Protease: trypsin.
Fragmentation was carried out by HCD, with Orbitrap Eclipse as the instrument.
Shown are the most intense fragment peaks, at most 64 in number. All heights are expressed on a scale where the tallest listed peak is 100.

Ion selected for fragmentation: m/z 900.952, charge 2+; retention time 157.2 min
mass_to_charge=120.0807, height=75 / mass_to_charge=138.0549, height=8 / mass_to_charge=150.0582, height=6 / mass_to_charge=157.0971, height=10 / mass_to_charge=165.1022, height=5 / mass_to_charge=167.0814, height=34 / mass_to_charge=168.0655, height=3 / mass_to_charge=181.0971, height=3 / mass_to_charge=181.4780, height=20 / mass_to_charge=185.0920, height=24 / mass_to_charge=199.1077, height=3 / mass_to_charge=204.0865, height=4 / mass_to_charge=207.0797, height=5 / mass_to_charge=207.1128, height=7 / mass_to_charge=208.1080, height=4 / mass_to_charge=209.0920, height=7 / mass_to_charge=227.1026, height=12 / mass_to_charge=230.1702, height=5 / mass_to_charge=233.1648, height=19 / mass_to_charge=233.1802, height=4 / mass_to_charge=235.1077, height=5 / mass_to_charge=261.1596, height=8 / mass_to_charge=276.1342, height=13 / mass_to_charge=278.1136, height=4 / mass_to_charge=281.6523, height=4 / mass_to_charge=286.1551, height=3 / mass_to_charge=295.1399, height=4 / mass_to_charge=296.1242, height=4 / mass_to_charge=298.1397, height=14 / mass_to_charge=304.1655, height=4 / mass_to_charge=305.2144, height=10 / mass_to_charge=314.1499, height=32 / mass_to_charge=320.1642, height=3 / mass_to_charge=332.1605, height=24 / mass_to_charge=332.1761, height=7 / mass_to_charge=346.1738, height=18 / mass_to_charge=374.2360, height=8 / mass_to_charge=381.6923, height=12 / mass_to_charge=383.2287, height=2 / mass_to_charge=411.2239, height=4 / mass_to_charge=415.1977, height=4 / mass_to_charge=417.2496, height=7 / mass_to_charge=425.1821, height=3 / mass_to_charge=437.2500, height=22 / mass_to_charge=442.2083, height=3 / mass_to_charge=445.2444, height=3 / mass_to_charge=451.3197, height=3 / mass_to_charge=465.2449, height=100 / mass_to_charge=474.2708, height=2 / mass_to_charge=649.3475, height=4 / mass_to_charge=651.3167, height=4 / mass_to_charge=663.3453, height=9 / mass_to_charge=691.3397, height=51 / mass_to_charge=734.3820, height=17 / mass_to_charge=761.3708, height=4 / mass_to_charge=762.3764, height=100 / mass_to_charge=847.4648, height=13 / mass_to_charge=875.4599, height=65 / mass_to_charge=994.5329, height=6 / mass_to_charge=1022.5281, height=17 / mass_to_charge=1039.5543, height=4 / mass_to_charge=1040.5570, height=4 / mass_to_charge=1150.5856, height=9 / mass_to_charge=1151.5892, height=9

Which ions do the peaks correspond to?
y1 at 150.0582 | y2 at 207.0797 | y3 at 320.1642 | y6 at 651.3167 | b1 at 465.2449 | b3 at 691.3397 | b4 at 762.3764 | b5 at 875.4599 | b6 at 1022.5281 | b7 at 1150.5856 | y7-H2O at 761.3708 | a1 at 437.2500 | a3 at 663.3453 | a4 at 734.3820 | a5 at 847.4648 | a6 at 994.5329 | internal PS-CO at 157.0971 | internal PS-H2O at 167.0814 | internal PS at 185.0920 | internal PE-CO at 199.1077 | internal SF-CO at 207.1128 | internal PE-H2O at 209.0920 | internal PE at 227.1026 | internal LF-CO at 233.1648 | internal SF at 235.1077 | internal LF at 261.1596 | internal FQ at 276.1342 | internal PEA at 298.1397 | internal PSF-H2O at 314.1499 | internal PSF at 332.1605 | internal PEAL at 411.2239 | internal PSFL at 445.2444 | imm. F at 120.0807 | cleaved tag at 305.2144 | b7 isotope at 1151.5892

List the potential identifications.
- [TMTpro]-C[Carbamidomethyl]PEALFQPSFLGM 99%

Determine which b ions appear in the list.
b1, b3, b4, b5, b6 and b7.

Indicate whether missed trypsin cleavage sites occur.
No missed cleavages.